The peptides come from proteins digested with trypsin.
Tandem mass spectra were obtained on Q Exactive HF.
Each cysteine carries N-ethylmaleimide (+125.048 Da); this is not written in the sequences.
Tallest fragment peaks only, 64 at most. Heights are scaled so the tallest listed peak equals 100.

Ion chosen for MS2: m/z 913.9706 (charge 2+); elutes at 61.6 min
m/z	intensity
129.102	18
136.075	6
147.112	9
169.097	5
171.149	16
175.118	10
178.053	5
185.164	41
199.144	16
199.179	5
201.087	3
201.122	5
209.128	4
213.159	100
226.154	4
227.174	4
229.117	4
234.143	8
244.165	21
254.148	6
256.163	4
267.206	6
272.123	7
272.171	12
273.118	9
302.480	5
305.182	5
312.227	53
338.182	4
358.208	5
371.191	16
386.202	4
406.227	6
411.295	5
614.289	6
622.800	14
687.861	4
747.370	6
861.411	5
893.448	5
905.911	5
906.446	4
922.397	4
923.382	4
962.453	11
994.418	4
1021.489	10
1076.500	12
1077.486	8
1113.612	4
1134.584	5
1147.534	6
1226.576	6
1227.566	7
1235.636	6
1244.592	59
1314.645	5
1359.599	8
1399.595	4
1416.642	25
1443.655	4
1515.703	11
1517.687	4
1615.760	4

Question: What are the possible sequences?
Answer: VIVVGN(deam)PANTNCLTASK (confidence 98%)

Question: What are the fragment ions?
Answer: 147.112: y1 | 234.143: y2 | 305.182: y3 | 406.227: y4 | 747.370: y6 | 861.411: y7 | 962.453: y8 | 1076.500: y9 | 1147.534: y10 | 1244.592: y11 | 622.800: y11^2 | 1359.599: y12 | 1416.642: y13 | 1515.703: y14 | 213.159: b2 | 312.227: b3 | 411.295: b4 | 129.102: y1-18 | 1226.576: y11-18 | 1227.566: y11-17 | 614.289: y11-17^2 | 1399.595: y13-17 | 185.164: a2 | 169.097: internal-PA | 171.149: internal-VV-28 | 199.144: internal-VV | 256.163: internal-VVG | 272.123: internal-VGN(deam) | 371.191: internal-VVGN(deam)

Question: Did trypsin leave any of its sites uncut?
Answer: No, none.

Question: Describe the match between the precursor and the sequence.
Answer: The m/z should be 913.9695 in theory, so the error is +1.2 ppm.

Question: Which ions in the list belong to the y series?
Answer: y1, y2, y3, y4, y6, y7, y8, y9, y10, y11, y12, y13 and y14.